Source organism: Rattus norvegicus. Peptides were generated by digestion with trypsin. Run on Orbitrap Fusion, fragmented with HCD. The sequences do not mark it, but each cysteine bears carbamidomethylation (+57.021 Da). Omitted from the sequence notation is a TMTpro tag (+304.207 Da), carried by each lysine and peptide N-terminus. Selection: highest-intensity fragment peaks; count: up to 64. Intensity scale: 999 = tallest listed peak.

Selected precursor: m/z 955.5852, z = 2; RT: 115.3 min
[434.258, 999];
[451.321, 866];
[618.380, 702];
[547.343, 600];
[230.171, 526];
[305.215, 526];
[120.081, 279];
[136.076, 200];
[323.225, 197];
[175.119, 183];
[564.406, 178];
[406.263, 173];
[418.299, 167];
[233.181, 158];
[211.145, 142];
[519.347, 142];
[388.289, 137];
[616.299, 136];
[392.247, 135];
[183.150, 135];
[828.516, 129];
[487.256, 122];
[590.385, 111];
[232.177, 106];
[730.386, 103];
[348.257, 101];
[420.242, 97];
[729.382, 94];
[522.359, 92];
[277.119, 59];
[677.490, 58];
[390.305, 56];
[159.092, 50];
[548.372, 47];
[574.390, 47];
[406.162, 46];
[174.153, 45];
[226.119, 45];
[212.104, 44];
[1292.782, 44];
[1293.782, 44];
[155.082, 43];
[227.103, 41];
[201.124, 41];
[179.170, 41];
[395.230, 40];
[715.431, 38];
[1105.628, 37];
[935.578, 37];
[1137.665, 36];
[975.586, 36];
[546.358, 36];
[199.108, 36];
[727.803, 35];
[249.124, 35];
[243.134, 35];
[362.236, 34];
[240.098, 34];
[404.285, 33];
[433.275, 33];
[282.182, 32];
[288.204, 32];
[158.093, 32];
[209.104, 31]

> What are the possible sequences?
ELAPLFEELIK
Probability: 99%

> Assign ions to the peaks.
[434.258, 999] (b1);
[451.321, 866] (y1);
[618.380, 702] (b3);
[547.343, 600] (b2);
[230.171, 526] (unassigned);
[305.215, 526] (whole tag);
[120.081, 279] (immonium F);
[136.076, 200] (unassigned);
[323.225, 197] (unassigned);
[175.119, 183] (unassigned);
[564.406, 178] (y2);
[406.263, 173] (a1);
[418.299, 167] (unassigned);
[233.181, 158] (unassigned);
[211.145, 142] (int PL);
[519.347, 142] (a2);
[388.289, 137] (unassigned);
[616.299, 136] (int PLFEE);
[392.247, 135] (unassigned);
[183.150, 135] (int PL-CO);
[828.516, 129] (b5);
[487.256, 122] (int PLFE);
[590.385, 111] (a3);
[232.177, 106] (unassigned);
[730.386, 103] (unassigned);
[348.257, 101] (unassigned);
[420.242, 97] (unassigned);
[729.382, 94] (int PLFEEL);
[522.359, 92] (unassigned);
[277.119, 59] (int FE);
[677.490, 58] (y3);
[390.305, 56] (unassigned);
[159.092, 50] (unassigned);
[548.372, 47] (unassigned);
[574.390, 47] (unassigned);
[406.162, 46] (int FEE);
[174.153, 45] (unassigned);
[226.119, 45] (unassigned);
[212.104, 44] (unassigned);
[1292.782, 44] (y8);
[1293.782, 44] (y8 13C);
[155.082, 43] (unassigned);
[227.103, 41] (unassigned);
[201.124, 41] (unassigned);
[179.170, 41] (unassigned);
[395.230, 40] (unassigned);
[715.431, 38] (b4);
[1105.628, 37] (unassigned);
[935.578, 37] (y5);
[1137.665, 36] (unassigned);
[975.586, 36] (b6);
[546.358, 36] (unassigned);
[199.108, 36] (unassigned);
[727.803, 35] (unassigned);
[249.124, 35] (int FE-CO);
[243.134, 35] (int EL);
[362.236, 34] (unassigned);
[240.098, 34] (unassigned);
[404.285, 33] (unassigned);
[433.275, 33] (unassigned);
[282.182, 32] (int LAP);
[288.204, 32] (unassigned);
[158.093, 32] (unassigned);
[209.104, 31] (unassigned)